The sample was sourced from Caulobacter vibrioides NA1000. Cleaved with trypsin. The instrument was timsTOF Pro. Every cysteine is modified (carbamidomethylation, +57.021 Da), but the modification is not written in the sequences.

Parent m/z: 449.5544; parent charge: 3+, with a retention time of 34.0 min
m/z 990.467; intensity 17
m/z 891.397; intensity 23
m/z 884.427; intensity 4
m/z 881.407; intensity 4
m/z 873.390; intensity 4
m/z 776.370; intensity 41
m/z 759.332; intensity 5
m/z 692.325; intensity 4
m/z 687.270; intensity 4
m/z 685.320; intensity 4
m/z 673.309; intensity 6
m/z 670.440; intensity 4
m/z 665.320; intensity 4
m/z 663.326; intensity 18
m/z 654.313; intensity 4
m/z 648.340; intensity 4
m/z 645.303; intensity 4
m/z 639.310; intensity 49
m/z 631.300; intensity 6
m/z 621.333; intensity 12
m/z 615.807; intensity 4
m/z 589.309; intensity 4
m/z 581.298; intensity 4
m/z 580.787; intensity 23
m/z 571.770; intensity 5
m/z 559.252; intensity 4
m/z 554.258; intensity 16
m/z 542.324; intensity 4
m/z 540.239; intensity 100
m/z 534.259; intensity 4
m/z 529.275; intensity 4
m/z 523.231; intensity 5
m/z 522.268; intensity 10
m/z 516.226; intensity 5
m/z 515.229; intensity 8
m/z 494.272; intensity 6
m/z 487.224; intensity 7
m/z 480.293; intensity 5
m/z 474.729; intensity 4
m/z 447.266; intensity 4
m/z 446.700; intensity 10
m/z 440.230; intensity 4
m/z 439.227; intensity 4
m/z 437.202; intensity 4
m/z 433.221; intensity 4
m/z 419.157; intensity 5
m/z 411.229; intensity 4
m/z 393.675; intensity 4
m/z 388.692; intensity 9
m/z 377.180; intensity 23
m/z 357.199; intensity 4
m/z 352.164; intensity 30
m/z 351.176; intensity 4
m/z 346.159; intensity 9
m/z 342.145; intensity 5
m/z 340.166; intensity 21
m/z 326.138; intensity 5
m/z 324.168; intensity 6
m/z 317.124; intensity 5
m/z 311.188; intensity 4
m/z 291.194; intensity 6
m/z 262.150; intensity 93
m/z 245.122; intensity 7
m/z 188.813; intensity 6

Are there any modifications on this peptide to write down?
No, none.

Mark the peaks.
mz,ion
262.150,y2
377.180,y3
540.239,y4
639.310,y5
776.370,y6
388.692,y6++
891.397,y7
990.467,y8
580.787,y10++
357.199,b3
245.122,y2-NH3
759.332,y6-NH3
873.390,y7-H2O
437.202,y7-H2O++
487.224,y8-NH3++
534.259,b9-H2O++
352.164,VDH internal
515.229,DHVY internal

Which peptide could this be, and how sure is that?
WGLVDHVYDSR
ID confidence: 0.99
Close rivals: nothing close